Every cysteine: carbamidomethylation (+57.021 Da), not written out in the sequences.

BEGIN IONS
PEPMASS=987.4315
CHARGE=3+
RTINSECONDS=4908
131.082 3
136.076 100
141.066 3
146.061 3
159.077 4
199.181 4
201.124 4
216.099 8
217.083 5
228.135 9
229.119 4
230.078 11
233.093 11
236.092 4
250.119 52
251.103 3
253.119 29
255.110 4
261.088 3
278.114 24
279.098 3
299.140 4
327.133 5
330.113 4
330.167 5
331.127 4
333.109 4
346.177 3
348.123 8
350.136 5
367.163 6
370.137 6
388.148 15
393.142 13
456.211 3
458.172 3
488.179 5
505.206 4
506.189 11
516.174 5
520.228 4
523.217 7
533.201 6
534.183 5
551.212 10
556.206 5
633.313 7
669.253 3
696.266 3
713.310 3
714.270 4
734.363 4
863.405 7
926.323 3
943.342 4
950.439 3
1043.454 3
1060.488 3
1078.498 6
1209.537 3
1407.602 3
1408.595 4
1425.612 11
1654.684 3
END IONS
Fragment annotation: 253.119 [y2] | 367.163 [y3] | 159.077 [b2] | 388.148 [b4] | 551.212 [b5] | 714.270 [b6] | 943.342 [b8] | 350.136 [y3-NH3] | 141.066 [b2-H2O] | 255.110 [b3-H2O] | 370.137 [b4-H2O] | 533.201 [b5-H2O] | 534.183 [b5-NH3] | 696.266 [b6-H2O] | 926.323 [b8-NH3] | 131.082 [a2] | 523.217 [a5] | 201.124 [int. DL-CO] | 216.099 [int. TN] | 217.083 [int. ES] | 228.135 [int. IN] | 229.119 [int. DL] | 230.078 [int. ND] | 250.119 [int. YN-CO] | 251.103 [int. DY-CO] | 278.114 [int. YN] | 279.098 [int. DY] | 299.140 [int. YY-CO] | 327.133 [int. YY] | 330.113 [int. MTD-H2O] | 330.167 [int. TDL] | 331.127 [int. TND] | 348.123 [int. MTD] | 393.142 [int. NDY] | 520.228 [int. PNGNH] | 556.206 [int. NDYY] | 633.313 [int. PNGNHL] | 136.076 [imm. Y]
Sequence: GTNDYYNDPNGNHLTESQMTDLINYA
Probability: 90%
PTMs: none
Molecular formula: C125H182N34O48S
Calculated mass: 2959.2566 Da
Precursor neutral mass: 2959.273 Da
Order not fixed by the main ion series: G1-T2, N3-D4, N7-D8, P9-I23, Y25-A26

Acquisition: Digestion enzyme: trypsin. MS2 spectra: HCD, acquired on Orbitrap Fusion Lumos.